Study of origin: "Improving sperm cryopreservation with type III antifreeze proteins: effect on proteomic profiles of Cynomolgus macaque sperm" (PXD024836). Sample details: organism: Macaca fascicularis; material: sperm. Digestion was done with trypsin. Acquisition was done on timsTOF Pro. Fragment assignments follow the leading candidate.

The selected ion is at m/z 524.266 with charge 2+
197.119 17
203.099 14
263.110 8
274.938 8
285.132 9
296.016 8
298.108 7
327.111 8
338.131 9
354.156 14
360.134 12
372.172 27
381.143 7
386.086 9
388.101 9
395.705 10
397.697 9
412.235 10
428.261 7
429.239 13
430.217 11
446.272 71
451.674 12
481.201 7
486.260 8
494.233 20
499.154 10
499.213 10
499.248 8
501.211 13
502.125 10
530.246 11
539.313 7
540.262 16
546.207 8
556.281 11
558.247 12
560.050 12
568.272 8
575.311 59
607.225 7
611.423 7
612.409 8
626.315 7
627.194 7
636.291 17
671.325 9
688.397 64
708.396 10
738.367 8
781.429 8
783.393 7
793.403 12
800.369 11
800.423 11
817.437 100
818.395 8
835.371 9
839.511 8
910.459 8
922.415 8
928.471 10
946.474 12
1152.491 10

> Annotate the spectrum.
[(446.272, "y3+"), (575.311, "y4+"), (688.397, "y5+"), (817.437, "y6+"), (946.474, "y7+"), (360.134, "b3+"), (428.261, "y3-H2O+"), (429.239, "y3-NH3+"), (800.423, "y6-NH3+"), (928.471, "y7-H2O+"), (203.099, "a2+"), (372.172, "EEI internal"), (501.211, "EEIE internal"), (558.247, "EIEW internal")]

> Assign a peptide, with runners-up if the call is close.
TEEIEWLK
Reliability: secure, 99%